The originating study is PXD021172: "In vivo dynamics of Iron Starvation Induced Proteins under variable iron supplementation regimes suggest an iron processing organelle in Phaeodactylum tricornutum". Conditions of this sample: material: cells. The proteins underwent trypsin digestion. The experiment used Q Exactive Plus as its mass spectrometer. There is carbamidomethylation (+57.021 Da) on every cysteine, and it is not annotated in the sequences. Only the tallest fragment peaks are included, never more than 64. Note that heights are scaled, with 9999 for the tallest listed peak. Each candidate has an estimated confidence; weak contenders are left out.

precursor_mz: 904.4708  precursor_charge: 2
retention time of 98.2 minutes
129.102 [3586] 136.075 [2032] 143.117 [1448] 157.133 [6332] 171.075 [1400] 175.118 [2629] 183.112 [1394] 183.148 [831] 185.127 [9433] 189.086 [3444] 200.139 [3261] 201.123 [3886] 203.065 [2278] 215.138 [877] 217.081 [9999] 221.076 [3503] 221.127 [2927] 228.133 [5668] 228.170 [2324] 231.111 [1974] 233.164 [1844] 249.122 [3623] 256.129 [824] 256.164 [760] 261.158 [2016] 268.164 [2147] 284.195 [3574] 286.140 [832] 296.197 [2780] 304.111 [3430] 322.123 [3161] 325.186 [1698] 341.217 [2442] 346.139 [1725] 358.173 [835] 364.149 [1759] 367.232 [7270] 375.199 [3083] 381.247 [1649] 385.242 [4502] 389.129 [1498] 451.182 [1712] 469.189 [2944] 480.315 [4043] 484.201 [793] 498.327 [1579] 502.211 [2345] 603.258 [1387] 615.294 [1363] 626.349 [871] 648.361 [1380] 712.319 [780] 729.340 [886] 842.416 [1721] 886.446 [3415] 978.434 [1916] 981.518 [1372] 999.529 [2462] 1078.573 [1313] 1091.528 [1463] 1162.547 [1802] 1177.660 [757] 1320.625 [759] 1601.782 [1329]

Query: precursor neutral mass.
With 1.00728 as the proton mass, (m/z − 1.00728) × 2 = 1806.927 Da.

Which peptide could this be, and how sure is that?
AIVTLSEGDIINLFTDS
Confidence in the match: very high

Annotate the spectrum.
y2 221.076, y3 322.123, y4 469.189, b2 185.127, b3 284.195, b4 385.242, b5 498.327, b9 886.446, b10 999.529, y2-H2O 203.065, y3-H2O 304.111, y4-H2O 451.182, b4-H2O 367.232, b5-H2O 480.315, b10-H2O 981.518, a2 157.133, internal GDI 286.140, internal IIN 341.217, internal FTD-H2O 346.139, internal FTD 364.149, internal NLF 375.199, internal SEGD 389.129

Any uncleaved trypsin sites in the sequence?
The peptide contains none.